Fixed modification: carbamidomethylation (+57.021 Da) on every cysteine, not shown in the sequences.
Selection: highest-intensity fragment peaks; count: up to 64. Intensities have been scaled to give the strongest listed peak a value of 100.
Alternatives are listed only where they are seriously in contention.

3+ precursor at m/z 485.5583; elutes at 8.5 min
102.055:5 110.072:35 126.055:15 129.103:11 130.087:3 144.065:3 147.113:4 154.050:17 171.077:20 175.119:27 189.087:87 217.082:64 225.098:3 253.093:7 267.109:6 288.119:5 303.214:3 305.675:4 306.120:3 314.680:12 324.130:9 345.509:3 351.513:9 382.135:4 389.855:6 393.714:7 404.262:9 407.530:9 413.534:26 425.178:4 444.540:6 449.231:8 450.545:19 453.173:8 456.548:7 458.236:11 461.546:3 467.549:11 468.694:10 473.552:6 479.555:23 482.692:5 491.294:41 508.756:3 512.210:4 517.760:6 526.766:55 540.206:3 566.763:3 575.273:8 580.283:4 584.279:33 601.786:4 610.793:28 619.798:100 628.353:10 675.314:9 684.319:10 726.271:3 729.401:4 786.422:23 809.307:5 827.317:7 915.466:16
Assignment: SEADHEGTHSTKR
P(correct): 99%
Formula: C57H91N21O24
Precursor error: -1.0 ppm
Bonds covered: 12 of 12
Taxon: Homo sapiens
Residues whose order the peaks leave open: none
Identified fragments:
y1 175.12
y2 303.21
y3 404.26
y4 491.29
y5 628.35
y5^2 314.68
y6 729.40
y7 786.42
y7^2 393.71
y8 915.47
y8^2 458.24
y9^2 526.77
y10^2 584.28
y10^3 389.86
y11^2 619.80
y11^3 413.53
y12^2 684.32
y12^3 456.55
b2 217.08
b3 288.12
b5 540.21
b7 726.27
b8 827.32
b9^2 482.69
y5-H2O^2 305.68
y8-H2O^2 449.23
y9-H2O^2 517.76
y10-H2O^2 575.27
y11-H2O^2 610.79
y12-H2O^2 675.31
b8-H2O 809.31
a2 189.09
a5 512.21
prec-H2O^3 479.56
int. HS 225.10
int. DH 253.09
int. HE 267.11
int. ADH 324.13
int. DHE 382.14
int. HEGT 425.18
int. EADH 453.17
Imm-E 102.06
Imm-H 110.07

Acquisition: Sample source (organism): Homo sapiens. Conditions of this sample: material: blood plasma; clinical group: obesity; extract: undepleted plasma digest. The method of fragmentation was HCD.